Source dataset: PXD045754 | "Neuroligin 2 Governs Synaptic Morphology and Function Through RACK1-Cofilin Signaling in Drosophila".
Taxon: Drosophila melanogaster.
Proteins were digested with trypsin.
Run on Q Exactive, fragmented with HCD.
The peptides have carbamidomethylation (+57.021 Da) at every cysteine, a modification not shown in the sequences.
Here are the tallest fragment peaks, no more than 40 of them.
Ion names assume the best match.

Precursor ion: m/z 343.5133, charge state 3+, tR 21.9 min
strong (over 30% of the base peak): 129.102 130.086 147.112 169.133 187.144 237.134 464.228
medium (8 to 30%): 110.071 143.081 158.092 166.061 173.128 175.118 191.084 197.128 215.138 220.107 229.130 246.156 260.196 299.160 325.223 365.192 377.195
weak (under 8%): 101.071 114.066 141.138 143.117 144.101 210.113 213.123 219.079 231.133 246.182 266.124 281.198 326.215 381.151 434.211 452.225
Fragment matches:
- y1+, 175.118
- y2+, 246.156
- y3+, 377.195
- y4+, 464.228
- b2+, 237.134
- b3+, 365.192
- b4+, 452.225
- y1-NH3+, 158.092
- y2-NH3+, 229.130
- b4-H2O+, 434.211
- imm Q, 101.071
- imm H, 110.071
Assignment: VHQSISMAR
Confidence: 0.99
Mods: none; Calculated monoisotopic mass: 1027.5233 Da; Precursor error: -5.1 ppm; Bonds covered: 7 of 8; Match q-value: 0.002; Stretches of unproven order: V1-H2